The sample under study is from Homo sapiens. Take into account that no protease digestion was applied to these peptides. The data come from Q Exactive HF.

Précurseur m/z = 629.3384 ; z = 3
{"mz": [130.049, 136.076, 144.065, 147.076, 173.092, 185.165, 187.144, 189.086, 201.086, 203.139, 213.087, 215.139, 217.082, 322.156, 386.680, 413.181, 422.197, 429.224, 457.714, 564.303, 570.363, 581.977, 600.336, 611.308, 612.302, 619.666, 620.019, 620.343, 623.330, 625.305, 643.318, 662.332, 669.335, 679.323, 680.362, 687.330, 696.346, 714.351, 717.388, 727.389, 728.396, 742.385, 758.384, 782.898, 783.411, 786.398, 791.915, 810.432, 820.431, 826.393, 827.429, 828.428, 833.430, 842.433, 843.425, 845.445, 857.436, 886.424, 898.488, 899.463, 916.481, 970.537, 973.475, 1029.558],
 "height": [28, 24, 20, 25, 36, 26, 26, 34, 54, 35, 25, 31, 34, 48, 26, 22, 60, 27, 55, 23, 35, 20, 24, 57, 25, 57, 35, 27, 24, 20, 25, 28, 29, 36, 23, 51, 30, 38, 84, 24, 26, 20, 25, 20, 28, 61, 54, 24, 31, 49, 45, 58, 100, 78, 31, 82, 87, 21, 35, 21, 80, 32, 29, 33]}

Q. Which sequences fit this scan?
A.
  AETEKQVALAQGRAETLA | 99%

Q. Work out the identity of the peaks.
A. a2 173.092, int(TL-CO) 187.144, b2 201.086, y2 203.139, int(TL) 215.139, b8^2 429.224, y12^2 600.336, prec-H2O^3 623.330, b6 687.330, y7 717.388, b14^2 727.389, b15-H2O^2 782.898, b7 786.398, b15^2 791.915, y8-H2O 827.429, y8-NH3 828.428, b16-H2O^2 833.430, b16^2 842.433, y8 845.445, b8 857.436, y9-NH3 899.463, y9 916.481, y10 1029.558

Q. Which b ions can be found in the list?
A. b2, b6, b7, b8, b14, b15 and b16.

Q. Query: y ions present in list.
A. y2, y7, y8, y9, y10 and y12.

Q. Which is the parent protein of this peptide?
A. FH1/FH2 domain-containing protein 1 (FHOD1, Q9Y613), residues 450 to 467.

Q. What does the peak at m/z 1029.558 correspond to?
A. m/z 1029.558, ion y10, the last 10 residues (LAQGRAETLA), charge 1+.